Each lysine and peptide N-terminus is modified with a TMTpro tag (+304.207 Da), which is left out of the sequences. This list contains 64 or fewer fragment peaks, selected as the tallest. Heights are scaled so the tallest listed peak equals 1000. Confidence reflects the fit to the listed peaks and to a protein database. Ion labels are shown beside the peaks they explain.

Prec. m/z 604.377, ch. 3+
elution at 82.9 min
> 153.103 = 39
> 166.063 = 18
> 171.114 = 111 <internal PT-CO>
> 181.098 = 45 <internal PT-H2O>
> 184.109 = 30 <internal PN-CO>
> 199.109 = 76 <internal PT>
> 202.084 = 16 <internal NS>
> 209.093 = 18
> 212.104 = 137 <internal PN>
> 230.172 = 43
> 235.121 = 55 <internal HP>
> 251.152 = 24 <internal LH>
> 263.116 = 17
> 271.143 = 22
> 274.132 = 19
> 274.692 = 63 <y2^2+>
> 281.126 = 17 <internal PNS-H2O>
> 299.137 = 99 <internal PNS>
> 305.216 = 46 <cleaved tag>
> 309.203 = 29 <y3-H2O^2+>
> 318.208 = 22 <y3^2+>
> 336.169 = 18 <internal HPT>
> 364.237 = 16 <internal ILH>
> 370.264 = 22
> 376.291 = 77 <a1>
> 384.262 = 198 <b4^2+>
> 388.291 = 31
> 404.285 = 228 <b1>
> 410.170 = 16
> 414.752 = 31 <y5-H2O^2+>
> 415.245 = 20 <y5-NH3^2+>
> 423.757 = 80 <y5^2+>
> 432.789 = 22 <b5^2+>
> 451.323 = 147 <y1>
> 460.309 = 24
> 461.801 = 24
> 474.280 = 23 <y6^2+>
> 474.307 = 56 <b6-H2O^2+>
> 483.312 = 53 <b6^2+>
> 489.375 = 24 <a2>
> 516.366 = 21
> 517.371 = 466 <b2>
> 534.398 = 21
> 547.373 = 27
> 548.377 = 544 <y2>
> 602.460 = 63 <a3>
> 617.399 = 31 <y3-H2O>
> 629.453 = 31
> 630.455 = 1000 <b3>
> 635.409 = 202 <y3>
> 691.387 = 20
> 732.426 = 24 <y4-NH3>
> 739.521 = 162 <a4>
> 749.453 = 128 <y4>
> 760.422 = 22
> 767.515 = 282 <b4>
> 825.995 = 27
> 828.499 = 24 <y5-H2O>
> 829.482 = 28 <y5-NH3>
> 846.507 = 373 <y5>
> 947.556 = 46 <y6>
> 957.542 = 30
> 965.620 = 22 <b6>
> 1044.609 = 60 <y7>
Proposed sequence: VILHPTPNSPK
Chance of being right: 99%
Next best: nothing close
Organism: Mus musculus
Observed mass: 1810.109 Da
Stretches of unproven order: none

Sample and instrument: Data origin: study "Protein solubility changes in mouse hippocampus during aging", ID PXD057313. The origin of the sample is Mus musculus. Sample conditions: run type: fraction series; material: hippocampus; fraction: 15. The peptides result from digestion with trypsin. Fragmentation by HCD; spectra measured on Orbitrap Exploris 480.